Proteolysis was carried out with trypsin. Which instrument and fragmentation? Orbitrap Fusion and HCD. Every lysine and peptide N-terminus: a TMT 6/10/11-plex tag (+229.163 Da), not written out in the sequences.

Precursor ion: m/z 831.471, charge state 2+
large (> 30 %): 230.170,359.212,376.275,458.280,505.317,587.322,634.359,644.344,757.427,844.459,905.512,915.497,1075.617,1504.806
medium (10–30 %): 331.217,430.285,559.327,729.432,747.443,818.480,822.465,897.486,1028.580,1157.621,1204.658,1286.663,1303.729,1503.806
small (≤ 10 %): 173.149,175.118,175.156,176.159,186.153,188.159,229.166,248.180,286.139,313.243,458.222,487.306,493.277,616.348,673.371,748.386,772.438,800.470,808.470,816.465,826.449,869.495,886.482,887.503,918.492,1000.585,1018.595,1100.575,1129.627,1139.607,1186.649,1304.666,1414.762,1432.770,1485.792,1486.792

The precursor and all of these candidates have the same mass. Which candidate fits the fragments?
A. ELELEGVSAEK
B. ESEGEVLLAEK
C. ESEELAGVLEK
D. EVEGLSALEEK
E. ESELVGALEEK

D, which is EVEGLSALEEK. Totals of matched b and y ions: 6 for A, 6 for B, 6 for C, 20 for D and 12 for E.

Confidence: high
Fragment annotation:
intact tag: 230.170
internal VEG: 286.139
a1: 331.217
b1: 359.212
y1: 376.275
a2: 430.285
b2: 458.280
y2-H2O: 487.306
y2: 505.317
a3: 559.327
b3: 587.322
y3-H2O: 616.348
y3: 634.359
b4: 644.344
y4-H2O: 729.432
y4: 747.443
b5: 757.427
y5-H2O: 800.470
a6: 816.465
y5: 818.480
p-H2O++: 822.465
b6-H2O: 826.449
b6: 844.459
y6-H2O: 887.503
b7-H2O: 897.486
y6: 905.512
b7: 915.497
y7-H2O: 1000.585
y7: 1018.595
b8: 1028.580
y8: 1075.617
a9: 1129.627
b9-H2O: 1139.607
b9: 1157.621
y9-H2O: 1186.649
y9: 1204.658
b10: 1286.663
y10: 1303.729